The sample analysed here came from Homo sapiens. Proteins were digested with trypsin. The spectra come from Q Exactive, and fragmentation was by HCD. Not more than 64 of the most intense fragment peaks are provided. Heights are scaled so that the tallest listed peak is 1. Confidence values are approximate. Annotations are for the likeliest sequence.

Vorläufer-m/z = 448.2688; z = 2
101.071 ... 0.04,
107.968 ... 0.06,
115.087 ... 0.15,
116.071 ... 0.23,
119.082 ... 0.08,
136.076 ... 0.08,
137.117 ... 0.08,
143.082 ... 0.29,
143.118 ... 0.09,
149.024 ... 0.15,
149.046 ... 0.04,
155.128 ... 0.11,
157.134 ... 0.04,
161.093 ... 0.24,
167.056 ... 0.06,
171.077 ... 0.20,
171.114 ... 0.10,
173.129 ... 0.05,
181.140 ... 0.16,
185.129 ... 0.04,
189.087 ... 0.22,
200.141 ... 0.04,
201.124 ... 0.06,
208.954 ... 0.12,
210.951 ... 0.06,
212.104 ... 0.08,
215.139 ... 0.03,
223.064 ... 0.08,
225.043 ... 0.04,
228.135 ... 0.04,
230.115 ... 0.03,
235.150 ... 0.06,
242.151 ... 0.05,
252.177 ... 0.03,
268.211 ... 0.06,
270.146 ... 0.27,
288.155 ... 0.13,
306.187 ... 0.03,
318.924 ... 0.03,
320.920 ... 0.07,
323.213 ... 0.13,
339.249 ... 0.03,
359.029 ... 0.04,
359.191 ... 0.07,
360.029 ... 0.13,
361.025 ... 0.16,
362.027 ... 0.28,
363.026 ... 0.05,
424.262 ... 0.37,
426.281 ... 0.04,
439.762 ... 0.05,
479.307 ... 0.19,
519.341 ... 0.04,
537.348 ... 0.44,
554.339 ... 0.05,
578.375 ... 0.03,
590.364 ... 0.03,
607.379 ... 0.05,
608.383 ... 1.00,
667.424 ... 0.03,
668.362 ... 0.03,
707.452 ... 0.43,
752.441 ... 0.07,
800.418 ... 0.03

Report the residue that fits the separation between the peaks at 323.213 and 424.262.
With a residue mass of 101.048, threonine (T) matches the gap of 101.049.

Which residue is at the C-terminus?
Residue: arginine (R).

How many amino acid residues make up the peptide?
9 residues long.

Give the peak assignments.
181.140 = y1 +R[Label:13C(6)] | 252.177 = y2 +A | 323.213 = y3 +A | 424.262 = y4 +T | 537.348 = y5 +L | 608.383 = y6 +A | 707.452 = y7 +V | 189.087 = b2 +ST | 288.155 = b3 +V | 359.191 = b4 +A | 235.150 = y2-NH3 | 306.187 = y3-NH3 | 519.341 = y5-H2O | 171.077 = b2-H2O | 270.146 = b3-H2O | 161.093 = a2 | 115.087 = int AA-CO | 143.082 = int AA | 143.118 = int VA-CO | 157.134 = int AL-CO | 171.114 = int VA | 173.129 = int TV-CO | 185.129 = int AL | 201.124 = int TV | 215.139 = int LT

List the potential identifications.
STVALTAAR[Label:13C(6)] - confident, 99%

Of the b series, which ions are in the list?
b2, b3 and b4.